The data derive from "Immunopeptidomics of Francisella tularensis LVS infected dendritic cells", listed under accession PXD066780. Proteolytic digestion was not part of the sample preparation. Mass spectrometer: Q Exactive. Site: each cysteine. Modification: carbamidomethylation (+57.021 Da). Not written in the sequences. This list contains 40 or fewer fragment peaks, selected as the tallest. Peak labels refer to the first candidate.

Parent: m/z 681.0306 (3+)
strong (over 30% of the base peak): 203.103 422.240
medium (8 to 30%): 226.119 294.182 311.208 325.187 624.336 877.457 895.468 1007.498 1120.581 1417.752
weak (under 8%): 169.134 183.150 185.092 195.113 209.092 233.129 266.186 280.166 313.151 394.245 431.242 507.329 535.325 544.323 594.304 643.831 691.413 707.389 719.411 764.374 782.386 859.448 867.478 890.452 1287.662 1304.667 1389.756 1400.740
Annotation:
203.10	y2
624.34	y6
544.32	b5
707.39	b6
895.47	b8
1120.58	b10
1304.67	b12
1417.75	b13
185.09	y2-H2O
313.15	y3-H2O
719.41	y7-H2O
877.46	b8-H2O
643.83	b12-H2O++
183.15	a2
867.48	a8
1389.76	a13
195.11	internal PP
226.12	internal PQ
294.18	internal PPV
325.19	internal PVQ
422.24	internal PPVQ
431.24	internal PPHV
594.30	internal PPHVY
Best match: LPPHVYSTPQPSLPPVQPS
Confidence: high
Modifications: none
Elemental formula: C95H145N23O27
Calculated mass: 2040.0680 Da
Mass error: +1.0 ppm
Share of listed intensity explained: 79%
Cleavages seen: 7 of 18
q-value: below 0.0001
From protein: Protein PRRC1 (Prrc1, Q3UPH1)
Protein positions: 49-67